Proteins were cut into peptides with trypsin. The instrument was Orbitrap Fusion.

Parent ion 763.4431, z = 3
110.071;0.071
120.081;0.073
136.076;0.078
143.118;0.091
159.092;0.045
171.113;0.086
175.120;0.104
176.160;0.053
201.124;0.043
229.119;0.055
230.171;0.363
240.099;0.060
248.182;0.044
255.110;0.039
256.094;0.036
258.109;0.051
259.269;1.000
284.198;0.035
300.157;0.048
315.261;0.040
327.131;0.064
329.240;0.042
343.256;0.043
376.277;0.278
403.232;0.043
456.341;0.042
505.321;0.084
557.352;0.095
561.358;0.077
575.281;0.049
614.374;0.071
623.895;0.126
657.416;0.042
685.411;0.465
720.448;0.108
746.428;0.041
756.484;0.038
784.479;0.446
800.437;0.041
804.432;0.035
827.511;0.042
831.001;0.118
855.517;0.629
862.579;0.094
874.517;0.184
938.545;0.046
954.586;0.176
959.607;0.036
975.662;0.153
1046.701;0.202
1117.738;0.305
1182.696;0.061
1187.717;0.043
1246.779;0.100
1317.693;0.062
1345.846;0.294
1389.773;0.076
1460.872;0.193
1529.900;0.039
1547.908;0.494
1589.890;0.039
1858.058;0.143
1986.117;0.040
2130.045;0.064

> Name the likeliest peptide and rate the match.
#1 IGIEQSLSDVEAALK(tmt)EK(tmt) (confidence 0.99)

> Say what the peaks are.
376.28 is y1 | 505.32 is y2 | 862.58 is y3 | 975.66 is y4 | 1046.70 is y5 | 1117.74 is y6 | 1246.78 is y7 | 623.90 is y7++ | 1345.85 is y8 | 1460.87 is y9 | 1547.91 is y10 | 831.00 is y11++ | 874.52 is y12++ | 938.55 is y13++ | 171.11 is b2 | 284.20 is b3 | 1529.90 is y10-H2O | 1858.06 is y13-H2O | 143.12 is a2 | 300.16 is int(GIE) | 230.17 is intact tag

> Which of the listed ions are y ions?
y1, y2, y3, y4, y5, y6, y7, y8, y9, y10, y11, y12 and y13.

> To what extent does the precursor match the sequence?
m/z (calc) = 763.4420; error = +1.5 ppm.